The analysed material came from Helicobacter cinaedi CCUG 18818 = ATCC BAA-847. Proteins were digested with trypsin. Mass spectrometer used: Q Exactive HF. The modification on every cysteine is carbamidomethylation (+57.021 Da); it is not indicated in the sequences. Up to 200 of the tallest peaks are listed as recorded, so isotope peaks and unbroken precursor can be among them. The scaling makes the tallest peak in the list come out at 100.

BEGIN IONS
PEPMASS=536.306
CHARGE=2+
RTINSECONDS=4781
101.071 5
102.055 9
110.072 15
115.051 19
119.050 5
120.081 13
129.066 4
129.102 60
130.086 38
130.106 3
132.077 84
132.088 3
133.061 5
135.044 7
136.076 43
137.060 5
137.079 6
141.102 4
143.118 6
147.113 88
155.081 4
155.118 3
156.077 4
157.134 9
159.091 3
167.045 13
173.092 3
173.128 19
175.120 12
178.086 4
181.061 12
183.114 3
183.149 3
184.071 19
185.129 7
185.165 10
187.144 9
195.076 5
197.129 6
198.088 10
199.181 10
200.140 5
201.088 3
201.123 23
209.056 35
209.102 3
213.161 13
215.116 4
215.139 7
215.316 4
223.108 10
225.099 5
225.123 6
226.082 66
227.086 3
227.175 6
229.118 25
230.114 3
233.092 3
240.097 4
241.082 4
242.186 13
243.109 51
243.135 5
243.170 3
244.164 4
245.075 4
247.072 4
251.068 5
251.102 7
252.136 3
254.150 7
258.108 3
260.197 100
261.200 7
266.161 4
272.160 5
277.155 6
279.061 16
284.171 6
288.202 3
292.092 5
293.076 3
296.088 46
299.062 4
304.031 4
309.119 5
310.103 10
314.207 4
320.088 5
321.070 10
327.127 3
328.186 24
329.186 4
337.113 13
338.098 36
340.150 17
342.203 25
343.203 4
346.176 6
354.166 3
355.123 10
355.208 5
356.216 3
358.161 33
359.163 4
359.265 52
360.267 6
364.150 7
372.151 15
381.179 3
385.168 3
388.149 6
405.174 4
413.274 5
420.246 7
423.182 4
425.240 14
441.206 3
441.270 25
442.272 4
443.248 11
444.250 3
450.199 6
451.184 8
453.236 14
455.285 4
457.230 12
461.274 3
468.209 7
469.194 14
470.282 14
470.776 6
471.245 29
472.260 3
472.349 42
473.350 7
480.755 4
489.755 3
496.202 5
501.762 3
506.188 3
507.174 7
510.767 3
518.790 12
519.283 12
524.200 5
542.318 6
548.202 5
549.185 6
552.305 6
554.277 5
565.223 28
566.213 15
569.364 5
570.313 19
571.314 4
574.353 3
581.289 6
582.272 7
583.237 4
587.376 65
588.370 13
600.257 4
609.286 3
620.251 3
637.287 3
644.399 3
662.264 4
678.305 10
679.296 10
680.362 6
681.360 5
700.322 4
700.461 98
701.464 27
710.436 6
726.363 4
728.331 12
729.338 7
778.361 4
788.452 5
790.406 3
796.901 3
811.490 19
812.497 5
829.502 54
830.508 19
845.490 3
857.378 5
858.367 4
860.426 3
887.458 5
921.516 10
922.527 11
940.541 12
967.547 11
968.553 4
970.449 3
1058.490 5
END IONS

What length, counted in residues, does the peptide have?
Its length is 9 residues.

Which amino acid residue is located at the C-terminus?
Lysine, K.

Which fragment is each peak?
imm(Q) = 101.071, imm(E) = 102.055, y1-H2O = 129.102, y1-NH3 = 130.086, y1-H2O iso1 = 130.106, y1 = 147.113, a2 = 215.116, b2-H2O = 225.099, b2-NH3 = 226.082, b2-NH3 iso1 = 227.086, y2-H2O = 242.186, b2 = 243.109, y2-NH3 = 243.170, y2 = 260.197, y2 iso1 = 261.200, internal-DIV = 328.186, internal-ELD-H2O = 340.150, internal-LDI = 342.203, internal-LDI iso1 = 343.203, b3-NH3 = 355.123, internal-ELD = 358.161, internal-ELD iso1 = 359.163, y3 = 359.265, y3 iso1 = 360.267, b3 = 372.151, internal-LDIV = 441.270, internal-LDIV iso1 = 442.272, b4-NH3 = 468.209, y8-H2O^2 = 470.282, internal-ELDI = 471.245, y4 = 472.349, y4 iso1 = 473.350, y5-H2O = 569.364, b5-NH3 = 583.237, y5 = 587.376, b5 = 600.257, y6 = 700.461, y6 iso1 = 701.464, y7-H2O = 811.490, y7-H2O iso1 = 812.497, y7 = 829.502, y7 iso1 = 830.508, y8-NH3 = 940.541

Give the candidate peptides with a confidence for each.
NQELDIVLK - very high

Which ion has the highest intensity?
The ion at m/z 260.197 is y2, corresponding to the last 2 residues (LK), charge 1+.

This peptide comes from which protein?
YhdP central domain-containing protein (HCCG_00203, A0ABN0B863), residues 895 to 903; number of other genes with the same peptide: 1.

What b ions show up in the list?
b2, b3 and b5.

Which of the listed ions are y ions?
y1, y2, y3, y4, y5, y6 and y7.